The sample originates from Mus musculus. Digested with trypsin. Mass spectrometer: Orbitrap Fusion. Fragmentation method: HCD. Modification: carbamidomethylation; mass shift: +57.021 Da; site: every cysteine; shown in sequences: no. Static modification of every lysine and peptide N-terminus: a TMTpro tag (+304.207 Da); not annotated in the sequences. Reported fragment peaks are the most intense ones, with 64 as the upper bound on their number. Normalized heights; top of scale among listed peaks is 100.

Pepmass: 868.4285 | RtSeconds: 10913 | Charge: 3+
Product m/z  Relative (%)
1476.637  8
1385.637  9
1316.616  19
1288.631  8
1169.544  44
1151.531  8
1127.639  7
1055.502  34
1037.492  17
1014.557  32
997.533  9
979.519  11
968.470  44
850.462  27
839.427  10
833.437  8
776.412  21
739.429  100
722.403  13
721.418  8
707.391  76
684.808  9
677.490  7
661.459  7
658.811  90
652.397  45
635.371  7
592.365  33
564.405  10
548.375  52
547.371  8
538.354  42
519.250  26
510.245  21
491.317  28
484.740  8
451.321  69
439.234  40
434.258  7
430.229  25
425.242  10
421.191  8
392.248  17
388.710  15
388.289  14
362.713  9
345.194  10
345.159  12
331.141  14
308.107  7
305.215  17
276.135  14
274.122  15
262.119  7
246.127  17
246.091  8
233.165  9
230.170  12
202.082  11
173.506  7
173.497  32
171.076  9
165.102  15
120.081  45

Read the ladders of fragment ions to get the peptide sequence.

Precursor: m/z 868.4285; charge: 3+; neutral mass: 2602.264 Da.

y series | from C-terminus | start H2O + H+ (19.018):
y1 451.321: +432.303 = K(+304.21)
y2 538.354: +87.033 = S
y3 652.397: +114.043 = N
y4 739.429: +87.032 = S
y6 1014.557: +275.128 = possibly F + Q
y7 1127.639: +113.082 = L/I
Mass difference, last y ion to MH+: 1475.63 = residues left unassigned

Series: b; read from: N-terminus; start: a proton (1.007):
b1 392.248: +391.241 = S with the terminal +304.21
b2 491.317: +99.069 = V
b3 592.365: +101.048 = T
b4 707.391: +115.026 = D
b6 968.470: +261.079 = possibly C(+57.02) + T, or M(+15.99) + N
b7 1055.502: +87.032 = S
b8 1169.544: +114.042 = N
b9 1316.616: +147.072 = F
b10 1476.637: +160.021 = C(+57.02)

From these steps alone: SVTD{261.079}SNFCL{275.128}SNSK. I and L are not distinguished.

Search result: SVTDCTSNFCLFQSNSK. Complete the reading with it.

C(+57.02)T weighs 261.078, for the gap of 261.079.
FQ weighs 275.127, for the gap of 275.128.
Peptide mass: 2602.265 Da (calculated).

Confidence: very high, 99%
Peaks accounted for:
- F immonium, 120.081
- int. SN, 202.082
- int. CL-CO, 246.127
- int. NF, 262.119
- int. CL, 274.122
- int. FQ, 276.135
- tag ion, 305.215
- int. FC, 308.107
- b1+, 392.248
- int. FCL, 421.191
- y5-H2O++, 425.242
- y1+, 451.321
- b2+, 491.317
- y2+, 538.354
- b3+, 592.365
- y3-NH3+, 635.371
- y3+, 652.397
- b4+, 707.391
- y4-H2O+, 721.418
- y4-NH3+, 722.403
- y4+, 739.429
- y5-NH3+, 850.462
- b6+, 968.470
- y6-NH3+, 997.533
- y6+, 1014.557
- b7-H2O+, 1037.492
- b7+, 1055.502
- y7+, 1127.639
- b8-H2O+, 1151.531
- b8+, 1169.544
- b9+, 1316.616
- b10+, 1476.637